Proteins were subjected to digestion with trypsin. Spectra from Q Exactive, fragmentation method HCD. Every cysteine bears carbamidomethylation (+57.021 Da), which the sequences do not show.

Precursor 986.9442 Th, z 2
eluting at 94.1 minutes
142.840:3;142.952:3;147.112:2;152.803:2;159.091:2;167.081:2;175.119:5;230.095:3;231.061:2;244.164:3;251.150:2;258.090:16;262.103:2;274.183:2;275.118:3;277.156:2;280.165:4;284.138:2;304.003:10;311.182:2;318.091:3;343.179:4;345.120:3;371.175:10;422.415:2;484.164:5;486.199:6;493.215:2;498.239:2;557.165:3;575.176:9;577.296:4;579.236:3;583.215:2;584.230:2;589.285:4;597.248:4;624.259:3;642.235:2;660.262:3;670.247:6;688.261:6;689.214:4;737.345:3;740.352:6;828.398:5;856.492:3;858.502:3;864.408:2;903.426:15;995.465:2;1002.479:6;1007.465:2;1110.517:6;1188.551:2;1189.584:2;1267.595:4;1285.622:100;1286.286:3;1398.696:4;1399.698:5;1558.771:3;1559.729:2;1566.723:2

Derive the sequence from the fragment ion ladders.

Precursor at m/z 986.9442 and 2+, hence neutral mass 1971.874 Da.

The y ladder begins at 19.018 (water plus a proton) and is read from the C-terminus:
y1 175.119: +156.101 = R
y 577.296: +402.177 = a gap that this step does not resolve
y 740.352: +163.056 = Y
y 903.426: +163.074 = Y
y 1002.479: +99.053 = V
y 1188.551: +186.072 = W
y 1285.622: +97.071 = P
y 1398.696: +113.074 = L/I
Last y ion to whole peptide (MH+): 574.19 = a gap that this step does not resolve

b series from the N-terminal end, starting value H+ (1.007):
b2 231.061: +230.054 = a gap consistent with D + D
b3 318.091: +87.030 = S
b5 575.176: +257.085 = a gap (could be C(+57.02) + P, or E + Q, in either order)
b6 688.261: +113.085 = L/I

What the steps support is <gap 230.054>S<gap 257.085>LPWVYY<gap 402.177>R; they leave the rest open. Each L may be isoleucine.

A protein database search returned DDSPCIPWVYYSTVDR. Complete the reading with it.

230.054 Da is DD, whose residues add up to 230.054.
257.085 Da is PC(+57.02), whose residues add up to 257.083.
402.177 Da is STVD, whose residues add up to 402.175.
Peptide mass: 1971.867 Da (calculated).

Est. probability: 0.99
Peak annotations:
175.119 → y1
577.296 → y5
740.352 → y6
903.426 → y7
1002.479 → y8
1188.551 → y9
1285.622 → y10
1398.696 → y11
828.398 → y13²⁺
231.061 → b2
318.091 → b3
575.176 → b5
688.261 → b6
1267.595 → y10-H2O
557.165 → b5-H2O
670.247 → b6-H2O
660.262 → a6
230.095 → int. PC-CO
258.090 → int. PC
284.138 → int. PW
345.120 → int. SPC
371.175 → int. PCI
159.091 → immonium W
1399.698 → y11 13C